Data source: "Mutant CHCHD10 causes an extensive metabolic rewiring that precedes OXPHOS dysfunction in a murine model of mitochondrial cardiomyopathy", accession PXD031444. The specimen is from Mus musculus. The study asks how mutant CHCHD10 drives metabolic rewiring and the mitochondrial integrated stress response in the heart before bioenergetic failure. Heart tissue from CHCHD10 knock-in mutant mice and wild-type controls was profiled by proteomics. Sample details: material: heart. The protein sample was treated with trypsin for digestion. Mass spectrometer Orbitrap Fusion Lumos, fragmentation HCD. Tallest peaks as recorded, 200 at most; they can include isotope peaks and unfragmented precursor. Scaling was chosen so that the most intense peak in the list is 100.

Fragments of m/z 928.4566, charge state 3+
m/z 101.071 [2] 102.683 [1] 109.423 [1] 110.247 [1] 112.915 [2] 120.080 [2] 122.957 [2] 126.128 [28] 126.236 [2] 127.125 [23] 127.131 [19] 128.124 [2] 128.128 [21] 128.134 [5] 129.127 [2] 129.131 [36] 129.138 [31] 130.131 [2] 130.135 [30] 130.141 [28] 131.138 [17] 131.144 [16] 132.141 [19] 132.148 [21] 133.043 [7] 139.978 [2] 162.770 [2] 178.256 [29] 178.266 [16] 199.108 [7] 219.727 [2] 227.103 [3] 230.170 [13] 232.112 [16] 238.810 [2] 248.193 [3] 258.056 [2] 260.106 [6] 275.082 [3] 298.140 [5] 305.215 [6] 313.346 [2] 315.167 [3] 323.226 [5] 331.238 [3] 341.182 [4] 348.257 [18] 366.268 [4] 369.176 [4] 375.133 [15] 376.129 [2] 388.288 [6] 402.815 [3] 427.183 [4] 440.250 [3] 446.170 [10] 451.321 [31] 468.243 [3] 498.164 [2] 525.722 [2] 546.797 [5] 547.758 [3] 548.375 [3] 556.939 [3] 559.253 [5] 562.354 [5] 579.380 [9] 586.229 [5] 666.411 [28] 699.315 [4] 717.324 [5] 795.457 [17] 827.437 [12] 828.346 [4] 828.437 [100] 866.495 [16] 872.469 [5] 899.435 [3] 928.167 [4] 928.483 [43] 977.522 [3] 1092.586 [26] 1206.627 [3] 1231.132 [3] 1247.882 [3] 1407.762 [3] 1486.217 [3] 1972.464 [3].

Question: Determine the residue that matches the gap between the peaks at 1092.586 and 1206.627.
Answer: Gap of 114.041 observed, consistent with residue mass 114.043 for asparagine (N).

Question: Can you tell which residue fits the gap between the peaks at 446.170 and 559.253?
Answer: The match is leucine or isoleucine (L/I): gap 113.083, residue mass 113.084.

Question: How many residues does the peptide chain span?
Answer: Number of residues: 23.

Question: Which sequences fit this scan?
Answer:
* C[Carbamidomethyl]VDALSAISVQTATC[Carbamidomethyl]NPEAESQK[TMTpro], 99%

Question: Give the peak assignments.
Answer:
m/z 451.321: y(1)
m/z 579.380: y(2)
m/z 666.411: y(3)
m/z 795.457: y(4)
m/z 866.495: y(5)
m/z 1092.586: y(7)
m/z 546.797: y(7)++
m/z 1206.627: y(8)
m/z 260.106: b(2)
m/z 375.133: b(3)
m/z 446.170: b(4)
m/z 559.253: b(5)
m/z 717.324: b(7)
m/z 562.354: y(2)-NH3
m/z 977.522: y(6)-H2O
m/z 699.315: b(7)-H2O
m/z 899.435: b(9)-H2O
m/z 232.112: a(2)
m/z 298.140: int. PEA
m/z 315.167: int. SVQ
m/z 376.129: int. TC[Carbamidomethyl]N
m/z 427.183: int. PEAE
m/z 101.071: imm Q
m/z 133.043: imm C(cam)
m/z 305.215: cleaved tag
m/z 126.128: reporter
m/z 127.125: reporter
m/z 127.131: reporter
m/z 128.124: reporter
m/z 128.128: reporter
m/z 128.134: reporter
m/z 129.127: reporter
m/z 129.131: reporter
m/z 129.138: reporter
m/z 130.131: reporter
m/z 130.135: reporter
m/z 130.141: reporter
m/z 131.138: reporter
m/z 131.144: reporter
m/z 132.141: reporter
m/z 132.148: reporter